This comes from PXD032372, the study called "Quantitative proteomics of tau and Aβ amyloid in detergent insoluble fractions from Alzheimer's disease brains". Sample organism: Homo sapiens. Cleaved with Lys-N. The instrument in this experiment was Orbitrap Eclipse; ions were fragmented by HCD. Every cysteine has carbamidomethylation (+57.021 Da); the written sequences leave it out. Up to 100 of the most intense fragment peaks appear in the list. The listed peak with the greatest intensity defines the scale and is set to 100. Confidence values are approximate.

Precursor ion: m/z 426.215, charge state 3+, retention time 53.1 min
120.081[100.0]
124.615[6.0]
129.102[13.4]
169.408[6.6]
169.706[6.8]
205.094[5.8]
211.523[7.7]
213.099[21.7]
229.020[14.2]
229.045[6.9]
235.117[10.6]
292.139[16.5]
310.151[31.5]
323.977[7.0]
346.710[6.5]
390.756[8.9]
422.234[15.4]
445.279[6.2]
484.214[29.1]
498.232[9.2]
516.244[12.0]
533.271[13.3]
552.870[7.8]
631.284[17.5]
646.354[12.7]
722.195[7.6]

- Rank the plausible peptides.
  - KEFQLFSSPHG - secure, 99%

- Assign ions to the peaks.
  - immonium F, 120.081
- y3, 310.151
- y5, 484.214
- y2, 213.099
- y6, 631.284
- y3-18, 292.139
- b4, 533.271
- b5, 646.354
- b4-17, 516.244
- int. PH, 235.117

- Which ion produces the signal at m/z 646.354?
  Assignment for m/z 646.354: b5, i.e. the first 5 residues (KEFQL), charge 1+.

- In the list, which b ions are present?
  b4 and b5.

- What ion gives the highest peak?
  The signal at m/z 120.081 is annotated immonium F: the immonium ion of phenylalanine.

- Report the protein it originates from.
  Serotransferrin (TF, P02787), residues 299 to 309.